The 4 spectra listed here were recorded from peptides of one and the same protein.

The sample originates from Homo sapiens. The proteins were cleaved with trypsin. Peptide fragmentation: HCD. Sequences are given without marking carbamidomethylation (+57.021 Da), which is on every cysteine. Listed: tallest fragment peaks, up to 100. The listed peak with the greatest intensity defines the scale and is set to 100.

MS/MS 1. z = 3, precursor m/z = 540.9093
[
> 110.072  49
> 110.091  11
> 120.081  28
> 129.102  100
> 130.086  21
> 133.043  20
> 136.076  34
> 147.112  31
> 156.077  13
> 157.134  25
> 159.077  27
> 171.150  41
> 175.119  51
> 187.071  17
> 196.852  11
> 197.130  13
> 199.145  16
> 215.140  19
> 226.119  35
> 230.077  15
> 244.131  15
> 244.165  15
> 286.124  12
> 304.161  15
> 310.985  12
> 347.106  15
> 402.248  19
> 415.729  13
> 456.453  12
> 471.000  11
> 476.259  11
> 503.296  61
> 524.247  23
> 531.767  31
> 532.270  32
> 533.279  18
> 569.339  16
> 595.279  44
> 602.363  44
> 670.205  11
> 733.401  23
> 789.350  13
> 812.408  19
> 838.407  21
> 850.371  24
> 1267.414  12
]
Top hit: DACAGDSGGPMVTLNR (secure, 99%)
Assigned peaks: y1 at 175.12; y3 at 402.25; y4 at 503.30; y5 at 602.36; y6 at 733.40; y7^2+ at 415.73; b2 at 187.07; b3 at 347.11; a2 at 159.08; internal GPM at 286.12; imm(C(cam)) at 133.04

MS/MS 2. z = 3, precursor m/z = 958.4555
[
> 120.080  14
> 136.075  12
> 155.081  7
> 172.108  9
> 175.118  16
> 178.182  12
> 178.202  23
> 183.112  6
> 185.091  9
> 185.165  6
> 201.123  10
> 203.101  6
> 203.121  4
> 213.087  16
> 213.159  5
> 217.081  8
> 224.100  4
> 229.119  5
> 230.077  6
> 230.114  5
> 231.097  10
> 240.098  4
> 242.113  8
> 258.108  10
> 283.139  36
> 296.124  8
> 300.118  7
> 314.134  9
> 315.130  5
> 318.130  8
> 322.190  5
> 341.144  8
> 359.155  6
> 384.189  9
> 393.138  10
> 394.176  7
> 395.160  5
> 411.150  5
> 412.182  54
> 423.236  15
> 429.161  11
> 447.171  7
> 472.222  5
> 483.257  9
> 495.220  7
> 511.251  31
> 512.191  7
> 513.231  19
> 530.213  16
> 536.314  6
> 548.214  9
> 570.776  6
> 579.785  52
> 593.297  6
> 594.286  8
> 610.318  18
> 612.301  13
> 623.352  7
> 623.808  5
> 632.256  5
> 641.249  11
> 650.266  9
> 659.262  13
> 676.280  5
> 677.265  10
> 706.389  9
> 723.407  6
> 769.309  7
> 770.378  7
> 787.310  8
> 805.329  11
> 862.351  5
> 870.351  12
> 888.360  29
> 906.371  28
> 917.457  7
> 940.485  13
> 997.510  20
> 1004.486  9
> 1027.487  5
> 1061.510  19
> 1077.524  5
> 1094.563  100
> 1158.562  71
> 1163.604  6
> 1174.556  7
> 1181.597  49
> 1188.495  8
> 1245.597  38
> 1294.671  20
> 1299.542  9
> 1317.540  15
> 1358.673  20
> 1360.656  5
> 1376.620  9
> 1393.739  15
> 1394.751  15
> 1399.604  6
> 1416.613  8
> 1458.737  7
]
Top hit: ETTDTEQTPGQEVVLSPGSFM[+15.9949]SITFR (secure, 99%)
Assigned peaks: y1 at 175.12; y2 at 322.19; y3 at 423.24; y4 at 536.31; y5 at 623.35; y6 at 770.38; y7 at 917.46; y8 at 1004.49; y9 at 1061.51; y10 at 1158.56; y10^2+ at 579.79; y11 at 1245.60; y12 at 1358.67; b2 at 231.10; b4 at 447.17; b5 at 548.21; b6 at 677.27; b7 at 805.33; b8 at 906.37; b11 at 1188.50; b12 at 1317.54; b13 at 1416.61; y6-64 at 706.39; y8-64 at 940.49; y9-64 at 997.51; y10-64 at 1094.56; y10-18^2+ at 570.78; y11-64 at 1181.60; b2-18 at 213.09; b3-18 at 314.13; b4-18 at 429.16; b5-18 at 530.21; b6-18 at 659.26; b7-18 at 787.31; b8-18 at 888.36; b12-18 at 1299.54; b13-17 at 1399.60; a2 at 203.10; internal SPG at 242.11; internal PGQ at 283.14; internal TTD-18 at 300.12; internal GQE at 315.13; internal TTD at 318.13; internal TEQ-18 at 341.14; internal TEQ at 359.16; internal QTPG at 384.19; internal PGQE at 412.18; internal PGQEV at 511.25; internal PGQEVV at 610.32; imm(F) at 120.08

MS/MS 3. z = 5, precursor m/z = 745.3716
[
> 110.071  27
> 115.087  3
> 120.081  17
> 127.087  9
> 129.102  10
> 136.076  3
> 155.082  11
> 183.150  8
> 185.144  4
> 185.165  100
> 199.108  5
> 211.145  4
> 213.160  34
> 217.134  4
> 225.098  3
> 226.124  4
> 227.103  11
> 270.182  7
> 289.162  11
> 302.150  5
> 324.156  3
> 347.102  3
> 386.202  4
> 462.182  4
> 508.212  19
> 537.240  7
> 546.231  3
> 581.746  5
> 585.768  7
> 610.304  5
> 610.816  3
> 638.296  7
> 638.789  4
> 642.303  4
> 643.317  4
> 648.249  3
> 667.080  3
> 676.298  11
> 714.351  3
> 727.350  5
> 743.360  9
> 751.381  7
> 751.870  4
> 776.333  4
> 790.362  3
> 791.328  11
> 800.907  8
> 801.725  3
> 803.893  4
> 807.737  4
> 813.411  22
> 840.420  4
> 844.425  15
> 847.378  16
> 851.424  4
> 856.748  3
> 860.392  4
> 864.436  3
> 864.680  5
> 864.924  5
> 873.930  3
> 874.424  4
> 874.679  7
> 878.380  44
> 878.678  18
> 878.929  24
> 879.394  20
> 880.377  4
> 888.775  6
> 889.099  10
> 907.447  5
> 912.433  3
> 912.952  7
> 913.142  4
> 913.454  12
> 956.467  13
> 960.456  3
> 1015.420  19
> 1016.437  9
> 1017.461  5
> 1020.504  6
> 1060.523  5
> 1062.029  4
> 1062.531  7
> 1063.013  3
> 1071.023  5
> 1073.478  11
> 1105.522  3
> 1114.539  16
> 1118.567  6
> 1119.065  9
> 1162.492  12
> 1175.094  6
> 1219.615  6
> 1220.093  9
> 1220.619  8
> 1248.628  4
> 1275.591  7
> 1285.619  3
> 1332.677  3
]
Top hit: VLGPFCGEKAPEPISTQSHSVLILFHSDNSGENR (secure, 99%)
Assigned peaks: y2 at 289.16; y6 at 676.30; y7 at 791.33; y9 at 1015.42; y9^2+ at 508.21; y10 at 1162.49; y10^2+ at 581.75; y11 at 1275.59; y11^2+ at 638.30; y13^2+ at 751.38; y14^2+ at 800.91; y15^2+ at 844.43; y16^2+ at 912.95; y17^2+ at 956.47; y18^2+ at 1020.50; y19^2+ at 1071.02; y19^3+ at 714.35; y20^2+ at 1114.54; y20^3+ at 743.36; y22^2+ at 1219.62; y22^3+ at 813.41; y24^2+ at 1332.68; y24^3+ at 888.78; b2 at 213.16; b3 at 270.18; b8 at 860.39; b12 at 1285.62; b12^2+ at 643.32; b20^2+ at 1062.03; y20-18^2+ at 1105.52; a2 at 185.17; internal GP-28 at 127.09; internal GP at 155.08; internal PI-28 at 183.15; internal PE-28 at 199.11; internal PI at 211.15; internal SH at 225.10; internal PE at 227.10; internal GPF at 302.15; internal PEP at 324.16; internal CGE at 347.10; internal GEKA at 386.20; internal GPFC at 462.18; imm(H) at 110.07; imm(F) at 120.08; y16^2+ M+1 at 913.45; b20^2+ M+1 at 1062.53

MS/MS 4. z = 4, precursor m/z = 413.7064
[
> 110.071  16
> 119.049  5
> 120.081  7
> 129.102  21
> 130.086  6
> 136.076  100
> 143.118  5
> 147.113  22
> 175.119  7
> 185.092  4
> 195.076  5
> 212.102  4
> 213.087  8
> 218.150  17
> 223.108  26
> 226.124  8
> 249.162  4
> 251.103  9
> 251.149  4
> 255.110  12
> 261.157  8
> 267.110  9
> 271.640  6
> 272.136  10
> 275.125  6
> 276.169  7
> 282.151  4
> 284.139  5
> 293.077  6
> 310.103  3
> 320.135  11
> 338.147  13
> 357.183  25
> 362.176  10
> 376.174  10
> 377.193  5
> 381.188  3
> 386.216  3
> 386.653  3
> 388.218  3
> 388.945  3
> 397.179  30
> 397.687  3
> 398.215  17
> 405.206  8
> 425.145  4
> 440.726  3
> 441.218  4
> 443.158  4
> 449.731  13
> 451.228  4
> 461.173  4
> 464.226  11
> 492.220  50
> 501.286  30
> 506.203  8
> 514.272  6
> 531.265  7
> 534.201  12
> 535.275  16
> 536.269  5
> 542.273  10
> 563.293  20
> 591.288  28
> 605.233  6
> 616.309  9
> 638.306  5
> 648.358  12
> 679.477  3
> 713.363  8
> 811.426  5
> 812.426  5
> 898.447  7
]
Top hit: DRYGVYSYIHHNK (secure, 99%)
Assigned peaks: y1 at 147.11; y2 at 261.16; y3 at 398.22; y4 at 535.28; y5 at 648.36; y6 at 811.43; y7 at 898.45; y7^2+ at 449.73; y8^2+ at 531.27; b2 at 272.14; b4 at 492.22; b5 at 591.29; y1-18 at 129.10; y1-17 at 130.09; y3-17 at 381.19; y7-18^2+ at 440.73; y7-17^2+ at 441.22; b2-17 at 255.11; a4 at 464.23; a5 at 563.29; internal YS-28 at 223.11; internal YS at 251.10; internal IH at 251.15; internal HH at 275.13; internal RYG at 377.19; imm(H) at 110.07; imm(Y) at 136.08

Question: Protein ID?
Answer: Mannan-binding lectin serine protease 1 (MASP1, P48740).

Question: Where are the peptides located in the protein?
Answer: ETTDTEQTPGQEVVLSPGSFMSITFR (94-119), VLGPFCGEKAPEPISTQSHSVLILFHSDNSGENR (255-288), DACAGDSGGPMVTLNR (640-655), DRYGVYSYIHHNK (676-688).

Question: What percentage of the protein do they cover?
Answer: 13% (89 of 699 residues).